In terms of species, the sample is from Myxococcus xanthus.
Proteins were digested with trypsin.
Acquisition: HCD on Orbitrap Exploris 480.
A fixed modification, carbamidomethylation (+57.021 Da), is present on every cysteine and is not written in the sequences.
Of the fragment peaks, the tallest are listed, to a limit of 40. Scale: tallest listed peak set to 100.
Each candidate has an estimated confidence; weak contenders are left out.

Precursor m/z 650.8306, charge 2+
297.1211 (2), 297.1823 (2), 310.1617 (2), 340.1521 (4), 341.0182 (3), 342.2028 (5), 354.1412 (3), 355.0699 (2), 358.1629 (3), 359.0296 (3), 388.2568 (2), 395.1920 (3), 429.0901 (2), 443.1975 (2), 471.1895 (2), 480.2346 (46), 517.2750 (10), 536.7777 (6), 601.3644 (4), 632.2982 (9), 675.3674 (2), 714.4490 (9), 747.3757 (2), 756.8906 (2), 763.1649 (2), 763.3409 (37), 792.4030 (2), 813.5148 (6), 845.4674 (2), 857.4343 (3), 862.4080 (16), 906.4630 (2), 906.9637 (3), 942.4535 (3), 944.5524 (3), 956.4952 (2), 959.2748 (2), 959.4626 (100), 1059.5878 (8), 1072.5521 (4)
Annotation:
517.2750  y4
632.2982  y5 +D
763.3409  y6 +M
862.4080  y7 +V
959.4626  y8 +P
480.2346  y8++
1072.5521  y9 +L
536.7777  y9++
342.2028  b3 +DLL
443.1975  internal PVMD
Leading candidate: DLLPVMDNLDR
Chance of being right: 99%
Lower-ranked matches: nothing close
Modifications: none
Bond coverage: 6 of 10
Protein: Protein GrpE (grpE, P95333)
Location: 115-125
Order not shown by the fragments: D1-L2, N8-R11
Further peaks fit a co-eluting peptide: EIDMVLNVGALK (2+), giving b3 358.1629, y4 388.2568, y6 601.3644, y7 714.4490, y8 813.5148, y10 1059.5878